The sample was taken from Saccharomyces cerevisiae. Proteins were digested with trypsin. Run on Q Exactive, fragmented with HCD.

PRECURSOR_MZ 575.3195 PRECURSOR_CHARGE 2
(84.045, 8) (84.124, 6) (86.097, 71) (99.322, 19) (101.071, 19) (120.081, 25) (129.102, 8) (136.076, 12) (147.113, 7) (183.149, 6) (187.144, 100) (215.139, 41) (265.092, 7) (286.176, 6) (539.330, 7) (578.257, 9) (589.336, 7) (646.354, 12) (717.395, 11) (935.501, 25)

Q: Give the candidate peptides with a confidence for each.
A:
- TIAFAGPMLTK (0.99)

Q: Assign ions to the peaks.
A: immonium L/I at 86.097; immonium F at 120.081; y1-H2O at 129.102; y1 at 147.113; a2 at 187.144; b2 at 215.139; b3 at 286.176; y5 at 589.336; y6 at 646.354; y7 at 717.395; y9 at 935.501